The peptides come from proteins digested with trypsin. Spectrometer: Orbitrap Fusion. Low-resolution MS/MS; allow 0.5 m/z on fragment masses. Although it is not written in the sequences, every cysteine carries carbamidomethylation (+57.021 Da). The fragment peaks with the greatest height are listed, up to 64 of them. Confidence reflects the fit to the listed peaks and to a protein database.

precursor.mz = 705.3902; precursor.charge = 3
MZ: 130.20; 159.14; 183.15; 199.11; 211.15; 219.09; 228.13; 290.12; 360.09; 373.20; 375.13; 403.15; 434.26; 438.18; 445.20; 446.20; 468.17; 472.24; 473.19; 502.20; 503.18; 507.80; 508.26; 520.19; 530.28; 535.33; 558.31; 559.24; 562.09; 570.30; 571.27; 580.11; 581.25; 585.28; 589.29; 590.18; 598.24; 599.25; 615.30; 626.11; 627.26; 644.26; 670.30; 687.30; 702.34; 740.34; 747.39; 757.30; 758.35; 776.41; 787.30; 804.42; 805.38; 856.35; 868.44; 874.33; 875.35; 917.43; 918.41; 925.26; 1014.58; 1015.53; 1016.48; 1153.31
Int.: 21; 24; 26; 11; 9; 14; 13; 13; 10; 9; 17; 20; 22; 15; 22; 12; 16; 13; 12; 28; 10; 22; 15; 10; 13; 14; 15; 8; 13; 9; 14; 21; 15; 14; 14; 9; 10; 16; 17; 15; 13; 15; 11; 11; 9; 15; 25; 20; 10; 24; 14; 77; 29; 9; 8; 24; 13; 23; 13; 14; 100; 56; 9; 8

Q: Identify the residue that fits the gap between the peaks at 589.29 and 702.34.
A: Between the peaks lies a gap of 113.05, matching leucine or isoleucine (L/I), for which the residue mass is 113.08.

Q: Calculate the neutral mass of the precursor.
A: By the relation M = (m/z − 1.00728) × 3, M is 2113.149 Da.

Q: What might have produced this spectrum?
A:
1. M[+15.9949]AALVSLDGLIPLGPDFLQK, probability 99%

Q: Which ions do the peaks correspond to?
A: 1014.58 (y9), 804.42 (y7), 1015.53 (y9 13C), 805.38 (y7 13C), 502.20 (b5), 747.39 (y6), 874.33 (b9), 917.43 (y8), 507.80 (y9++), 403.15 (b4), 375.13 (a4), 599.25 (b12++), 219.09 (b2), 571.27 (b6-H2O), 535.33 (y4), 589.29 (b6), 918.41 (y8 13C), 875.35 (b9 13C), 290.12 (b3), 503.18 (b5 13C), 856.35 (b9-H2O or y16++), 702.34 (b7)

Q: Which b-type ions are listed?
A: b2, b3, b4, b5, b6, b7, b9 and b12.